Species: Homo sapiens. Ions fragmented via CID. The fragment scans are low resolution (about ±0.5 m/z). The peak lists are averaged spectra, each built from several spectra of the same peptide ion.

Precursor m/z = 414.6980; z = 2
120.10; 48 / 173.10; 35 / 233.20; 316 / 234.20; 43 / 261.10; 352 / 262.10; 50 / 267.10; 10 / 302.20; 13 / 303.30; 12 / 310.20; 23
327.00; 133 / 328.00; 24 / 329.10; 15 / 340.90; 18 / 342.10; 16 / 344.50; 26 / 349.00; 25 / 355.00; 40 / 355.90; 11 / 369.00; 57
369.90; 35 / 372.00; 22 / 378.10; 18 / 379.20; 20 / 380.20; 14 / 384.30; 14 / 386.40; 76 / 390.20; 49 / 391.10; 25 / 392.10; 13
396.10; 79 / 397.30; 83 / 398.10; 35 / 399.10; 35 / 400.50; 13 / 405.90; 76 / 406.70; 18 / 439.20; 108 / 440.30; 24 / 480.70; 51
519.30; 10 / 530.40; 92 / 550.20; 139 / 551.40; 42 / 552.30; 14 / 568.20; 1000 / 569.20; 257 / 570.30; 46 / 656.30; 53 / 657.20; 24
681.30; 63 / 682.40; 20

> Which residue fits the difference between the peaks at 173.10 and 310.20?
That is a gap of 137.10, so it matches histidine (H) (residue mass 137.06).

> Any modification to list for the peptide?
No modifications to list.

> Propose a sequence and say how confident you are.
FLEEHPG
Confidence in the match: very strong

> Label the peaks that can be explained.
173.10: y2; 310.20: y3; 439.20: y4; 568.20: y5; 681.30: y6; 261.10: b2; 390.20: b3; 656.30: b5; 550.20: y5-H2O; 233.20: a2; 440.30: y4 iso1; 569.20: y5 iso1; 657.20: b5 iso1; 682.40: y6 iso1

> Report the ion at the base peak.
You are looking at y5 at m/z 568.20, which corresponds to the last 5 residues (EEHPG), charge 1+.

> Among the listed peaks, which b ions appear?
b2, b3 and b5.